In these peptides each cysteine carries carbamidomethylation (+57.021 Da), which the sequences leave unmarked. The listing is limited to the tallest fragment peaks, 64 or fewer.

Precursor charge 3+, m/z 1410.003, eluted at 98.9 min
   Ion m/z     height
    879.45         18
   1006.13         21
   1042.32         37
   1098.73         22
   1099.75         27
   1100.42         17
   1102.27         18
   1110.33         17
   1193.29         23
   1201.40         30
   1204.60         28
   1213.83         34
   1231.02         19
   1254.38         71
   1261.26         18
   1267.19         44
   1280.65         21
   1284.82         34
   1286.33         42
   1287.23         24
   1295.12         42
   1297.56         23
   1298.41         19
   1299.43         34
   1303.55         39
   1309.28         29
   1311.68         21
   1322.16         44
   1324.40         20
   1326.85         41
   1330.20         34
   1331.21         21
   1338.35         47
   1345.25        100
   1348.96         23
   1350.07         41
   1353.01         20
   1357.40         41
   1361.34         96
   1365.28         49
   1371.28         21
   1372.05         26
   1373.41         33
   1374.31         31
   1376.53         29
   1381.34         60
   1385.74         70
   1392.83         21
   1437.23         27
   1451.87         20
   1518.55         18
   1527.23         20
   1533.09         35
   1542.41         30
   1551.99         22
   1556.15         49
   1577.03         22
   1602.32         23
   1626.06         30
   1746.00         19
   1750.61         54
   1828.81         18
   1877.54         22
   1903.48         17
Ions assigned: y22++ at 1213.83, y11+ at 1254.38, y24++ at 1353.01, y28++ at 1551.99
Best match: NPVYEDFNFTEAPMFTQPLVNTYAIAGYNATLNCSVR
Probability correct: 0.60

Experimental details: Protease for the digest: trypsin. Precursors were fragmented using CID. The fragment scans are low resolution (about ±0.5 m/z).